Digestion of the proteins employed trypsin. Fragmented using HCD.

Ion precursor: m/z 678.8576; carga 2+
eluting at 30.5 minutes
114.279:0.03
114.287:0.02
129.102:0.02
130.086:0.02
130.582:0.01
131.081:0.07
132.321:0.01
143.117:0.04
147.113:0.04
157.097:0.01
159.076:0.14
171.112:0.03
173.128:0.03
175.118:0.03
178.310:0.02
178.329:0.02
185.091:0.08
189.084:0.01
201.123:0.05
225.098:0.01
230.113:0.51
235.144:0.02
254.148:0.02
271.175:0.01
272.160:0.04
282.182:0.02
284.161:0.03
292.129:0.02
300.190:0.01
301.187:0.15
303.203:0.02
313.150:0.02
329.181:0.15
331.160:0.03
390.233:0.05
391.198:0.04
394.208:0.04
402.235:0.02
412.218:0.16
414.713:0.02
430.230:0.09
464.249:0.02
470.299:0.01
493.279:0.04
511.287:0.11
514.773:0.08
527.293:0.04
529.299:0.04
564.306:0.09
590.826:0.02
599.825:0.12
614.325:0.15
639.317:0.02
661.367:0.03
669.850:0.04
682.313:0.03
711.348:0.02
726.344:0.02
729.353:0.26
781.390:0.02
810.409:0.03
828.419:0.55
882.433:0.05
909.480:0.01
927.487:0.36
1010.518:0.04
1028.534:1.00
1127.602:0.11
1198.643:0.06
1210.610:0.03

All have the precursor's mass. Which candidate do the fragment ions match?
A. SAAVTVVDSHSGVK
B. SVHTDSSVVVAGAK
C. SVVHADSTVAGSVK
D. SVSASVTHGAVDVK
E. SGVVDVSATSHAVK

SAAVTVVDSHSGVK, candidate A. The b and y ion matches total 22 for A, 2 for B, 3 for C, 2 for D and 2 for E.

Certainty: 0.99
Ions assigned: {"129.102": "y1-H2O", "130.086": "y1-NH3", "131.081": "a2", "143.117": "int(AV-CO)", "147.113": "y1", "157.097": "int(GV)", "159.076": "b2", "171.112": "int(AV)", "173.128": "int(VT-CO)", "201.123": "int(VT)", "225.098": "int(SH)", "230.113": "b3", "254.148": "int(AVT-H2O)", "272.160": "int(AVT)", "282.182": "int(VTV-H2O)", "300.190": "int(VTV)", "301.187": "a4", "303.203": "y3", "329.181": "b4", "390.233": "y4", "402.235": "a5", "412.218": "b5-H2O", "414.713": "y8 2+", "430.230": "b5", "464.249": "y9 2+", "511.287": "b6-H2O", "514.773": "y10 2+", "527.293": "y5", "529.299": "b6", "564.306": "y11 2+", "590.826": "y12-H2O 2+", "599.825": "y12 2+", "614.325": "y6", "669.850": "prec-H2O 2+", "711.348": "y7-H2O", "729.353": "y7", "810.409": "y8-H2O", "828.419": "y8", "909.480": "y9-H2O", "927.487": "y9", "1010.518": "y10-H2O", "1028.534": "y10", "1127.602": "y11", "1198.643": "y12", "1210.610": "b13"}